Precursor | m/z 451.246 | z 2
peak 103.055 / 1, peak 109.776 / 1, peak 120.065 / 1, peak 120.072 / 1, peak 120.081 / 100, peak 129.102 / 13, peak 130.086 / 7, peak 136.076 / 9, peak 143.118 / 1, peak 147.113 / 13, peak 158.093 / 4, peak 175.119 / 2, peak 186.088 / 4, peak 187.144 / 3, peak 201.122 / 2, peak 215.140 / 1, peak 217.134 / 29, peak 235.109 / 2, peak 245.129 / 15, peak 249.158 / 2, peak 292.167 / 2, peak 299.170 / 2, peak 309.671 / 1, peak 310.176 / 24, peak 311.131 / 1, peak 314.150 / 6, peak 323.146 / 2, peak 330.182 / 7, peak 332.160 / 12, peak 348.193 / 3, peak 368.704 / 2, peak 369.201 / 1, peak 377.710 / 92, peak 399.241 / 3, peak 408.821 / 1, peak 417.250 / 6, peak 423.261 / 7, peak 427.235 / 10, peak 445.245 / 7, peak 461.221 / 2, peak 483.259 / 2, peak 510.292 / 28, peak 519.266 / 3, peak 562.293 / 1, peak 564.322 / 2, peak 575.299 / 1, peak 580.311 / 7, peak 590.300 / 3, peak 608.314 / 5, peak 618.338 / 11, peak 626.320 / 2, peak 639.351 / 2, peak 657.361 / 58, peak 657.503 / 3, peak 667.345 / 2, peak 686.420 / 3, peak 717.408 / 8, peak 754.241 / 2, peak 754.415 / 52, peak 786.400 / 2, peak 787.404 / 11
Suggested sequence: FPFSIYK
Confidence in the match: almost certain, 99%
Other candidates: none in contention
Modified residues: none
Chemical formula: C47H64N8O10
Calculated monoisotopic mass: 900.4745 Da
Share of listed intensity explained: 81%
Bond coverage: 6 of 6
Protein: GTP cyclohydrolase (Celly_2723, F0RAH7)
Protein's organism: Cellulophaga lytica
Residues the ladder does not order: none
Annotated peaks: 120.08 (imm(F)), 129.10 (y1-H2O), 130.09 (y1-NH3), 136.08 (imm(Y)), 147.11 (y1), 201.12 (internal-SI), 217.13 (a2), 235.11 (internal-FS), 245.13 (b2), 292.17 (y2-H2O), 310.18 (y2), 314.15 (internal-PFS-H2O), 330.18 (internal-FSI-H2O), 332.16 (internal-PFS), 348.19 (internal-FSI), 368.70 (y6-H2O^2+), 369.20 (y6-NH3^2+), 377.71 (y6^2+), 423.26 (y3), 445.25 (internal-PFSI), 461.22 (b4-H2O), 510.29 (y4), 639.35 (y5-H2O), 657.36 (y5), 754.42 (y6)

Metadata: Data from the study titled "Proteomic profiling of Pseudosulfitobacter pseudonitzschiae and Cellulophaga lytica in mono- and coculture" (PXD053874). The study's record names Cellulophaga lytica and Pseudosulfitobacter pseudonitzschiae. Recorded for this sample: material: cells from agar colonies; medium: RMAR agar (1.2% agar). Protease for the digest: trypsin. MS2 spectra: HCD, acquired on Orbitrap Exploris 480.